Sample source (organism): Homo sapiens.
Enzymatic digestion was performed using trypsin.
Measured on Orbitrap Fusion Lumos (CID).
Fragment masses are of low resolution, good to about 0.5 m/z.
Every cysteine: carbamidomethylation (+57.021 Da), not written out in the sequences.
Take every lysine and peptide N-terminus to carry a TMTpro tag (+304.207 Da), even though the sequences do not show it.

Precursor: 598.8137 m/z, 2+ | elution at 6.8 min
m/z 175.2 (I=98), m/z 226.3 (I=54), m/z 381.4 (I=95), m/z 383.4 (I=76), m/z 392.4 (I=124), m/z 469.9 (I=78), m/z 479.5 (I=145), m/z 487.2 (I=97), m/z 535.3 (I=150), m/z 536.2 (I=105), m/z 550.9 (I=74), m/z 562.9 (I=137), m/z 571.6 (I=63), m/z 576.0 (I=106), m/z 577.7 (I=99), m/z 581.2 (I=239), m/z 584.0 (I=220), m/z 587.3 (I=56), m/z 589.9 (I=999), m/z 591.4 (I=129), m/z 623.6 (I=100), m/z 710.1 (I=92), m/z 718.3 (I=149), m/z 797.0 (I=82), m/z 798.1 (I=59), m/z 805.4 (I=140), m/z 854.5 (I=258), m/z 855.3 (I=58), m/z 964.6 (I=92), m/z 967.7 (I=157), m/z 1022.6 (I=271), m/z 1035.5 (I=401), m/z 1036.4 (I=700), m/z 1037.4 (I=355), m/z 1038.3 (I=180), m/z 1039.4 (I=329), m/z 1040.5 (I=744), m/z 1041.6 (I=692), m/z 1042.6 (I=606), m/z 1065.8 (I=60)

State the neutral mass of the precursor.
Result 1195.613 Da; calc: (m/z − 1.00728) × 2.

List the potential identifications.
SSGSSSGPAR (99%)

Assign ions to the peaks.
175.2 (y1) | 383.4 (y4-NH3) | 392.4 (b1) | 479.5 (b2) | 487.2 (y5) | 589.9 (precursor-H2O^2) | 623.6 (b4) | 718.3 (y8) | 805.4 (y9) | 854.5 (b7) | 855.3 (b7 M+1) | 1022.6 (b9)

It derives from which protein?
Zinc finger protein 318 (ZNF318, Q5VUA4), residues 28 to 37.

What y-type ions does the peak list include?
y1, y5, y8 and y9.

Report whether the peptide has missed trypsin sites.
Missed sites: 0.

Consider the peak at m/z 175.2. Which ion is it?
m/z 175.2 corresponds to y1, i.e. the last residue (R), charge 1+.